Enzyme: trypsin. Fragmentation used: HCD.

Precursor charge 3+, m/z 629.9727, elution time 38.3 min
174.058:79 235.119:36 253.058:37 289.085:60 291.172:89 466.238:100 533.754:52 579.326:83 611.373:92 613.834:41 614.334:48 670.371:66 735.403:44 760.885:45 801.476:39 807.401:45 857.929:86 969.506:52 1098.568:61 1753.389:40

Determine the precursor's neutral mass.
Taking the proton mass 1.00728 off the m/z and then multiplying by 3 gives 1886.896 Da.

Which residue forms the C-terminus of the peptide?
Arginine, symbol R.

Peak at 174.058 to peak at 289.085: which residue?
The observed gap, 115.027, agrees with the residue mass of aspartate (D), 115.027.

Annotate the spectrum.
466.238 = y4, 579.326 = y5, 969.506 = y8, 1098.568 = y9, 613.834 = y10(2+), 670.371 = y11(2+), 857.929 = y14(2+), 174.058 = b1, 289.085 = b2, 614.334 = y10(2+) iso1

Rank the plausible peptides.
(ac)-MDMEIKEFDKLSGFR
Chance of being right: 0.99
Next best: nothing close